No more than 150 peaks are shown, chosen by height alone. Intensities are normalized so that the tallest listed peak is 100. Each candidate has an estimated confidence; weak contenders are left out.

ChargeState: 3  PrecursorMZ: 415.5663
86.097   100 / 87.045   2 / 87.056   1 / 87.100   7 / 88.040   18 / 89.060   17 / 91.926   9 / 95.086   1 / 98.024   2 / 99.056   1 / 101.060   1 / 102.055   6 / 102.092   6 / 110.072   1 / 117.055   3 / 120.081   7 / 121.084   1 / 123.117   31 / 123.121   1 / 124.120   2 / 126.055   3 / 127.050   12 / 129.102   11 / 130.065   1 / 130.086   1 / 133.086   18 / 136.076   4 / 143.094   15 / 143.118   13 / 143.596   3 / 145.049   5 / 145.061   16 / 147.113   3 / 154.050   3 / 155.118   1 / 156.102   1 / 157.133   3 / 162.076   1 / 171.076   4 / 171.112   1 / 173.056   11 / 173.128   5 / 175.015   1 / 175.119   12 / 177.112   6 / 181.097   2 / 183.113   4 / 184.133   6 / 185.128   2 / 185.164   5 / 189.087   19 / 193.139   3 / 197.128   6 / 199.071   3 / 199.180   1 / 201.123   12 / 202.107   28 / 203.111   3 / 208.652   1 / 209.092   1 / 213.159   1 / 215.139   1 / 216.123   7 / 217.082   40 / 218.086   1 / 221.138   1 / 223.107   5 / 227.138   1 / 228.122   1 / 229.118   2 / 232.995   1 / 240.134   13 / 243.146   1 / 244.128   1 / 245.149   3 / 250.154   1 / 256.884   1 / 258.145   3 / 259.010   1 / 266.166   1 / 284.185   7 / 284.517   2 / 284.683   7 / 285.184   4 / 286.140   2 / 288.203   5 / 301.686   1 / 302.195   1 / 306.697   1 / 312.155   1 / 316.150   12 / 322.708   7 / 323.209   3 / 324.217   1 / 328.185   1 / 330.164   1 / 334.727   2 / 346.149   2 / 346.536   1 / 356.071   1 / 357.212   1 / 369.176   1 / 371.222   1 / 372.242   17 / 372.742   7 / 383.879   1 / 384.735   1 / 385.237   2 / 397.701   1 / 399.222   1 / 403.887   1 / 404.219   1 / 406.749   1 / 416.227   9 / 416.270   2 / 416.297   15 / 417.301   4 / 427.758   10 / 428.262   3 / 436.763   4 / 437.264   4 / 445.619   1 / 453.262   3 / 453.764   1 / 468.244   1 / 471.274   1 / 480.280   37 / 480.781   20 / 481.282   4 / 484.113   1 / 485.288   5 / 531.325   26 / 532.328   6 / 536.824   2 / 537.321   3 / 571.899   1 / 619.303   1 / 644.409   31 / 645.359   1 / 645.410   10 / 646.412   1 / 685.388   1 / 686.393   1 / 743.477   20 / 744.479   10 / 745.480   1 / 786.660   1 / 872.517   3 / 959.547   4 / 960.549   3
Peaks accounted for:
175.119: y1
288.203: y2
208.652: y3++
531.325: y4
266.166: y4++
644.409: y5
322.708: y5++
743.477: y6
372.242: y6++
872.517: y7
436.763: y7++
959.547: y8
480.280: y8++
536.824: y9++
173.056: b2
286.140: b3
427.758: y7-H2O++
471.274: y8-H2O++
88.040: a1
145.061: a2
258.145: a3
143.118: int(GL-CO)
171.112: int(GL)
173.128: int(LS-CO)
183.113: int(LS-H2O)
185.164: int(VL-CO)
189.087: int(SE-CO)
199.071: int(SE-H2O)
201.123: int(LS)
213.159: int(VL)
217.082: int(SE)
229.118: int(EV)
244.128: int(DK)
312.155: int(LSE-H2O)
316.150: int(SEV)
328.185: int(VLD)
330.164: int(LSE)
357.212: int(LDK)
86.097: imm(L/I)
102.055: imm(E)
87.100: imm(L/I) isotope
218.086: int(SE) isotope
323.209: y5++ isotope
372.742: y6++ isotope
428.262: y7-H2O++ isotope
437.264: y7++ isotope
480.781: y8++ isotope
481.282: y8++ 2nd isotope
532.328: y4 isotope
645.410: y5 isotope
646.412: y5 2nd isotope
744.479: y6 isotope
745.480: y6 2nd isotope
960.549: y8 isotope
Best hit: DGLSEVLDKIR
Probability: 99%
PTMs: none | Molecular formula: C53H93N15O19 | Calculated monoisotopic mass: 1243.6772 Da | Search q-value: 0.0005 | Species: Acetivibrio thermocellus | Stretches of unproven order: D1-G2

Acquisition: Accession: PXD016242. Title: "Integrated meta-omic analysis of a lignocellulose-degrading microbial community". Recorded for this sample: organism: SEM1b microbial consortium (Ruminiclostridium thermocellum, Coprothermobacter proteolyticus, Methanothermobacter thermautotrophicus and others); material: cells from culture; medium: spruce cellulose medium; time: 13 h. Digestion was done with trypsin. Acquisition details: instrument Q Exactive, fragmentation HCD.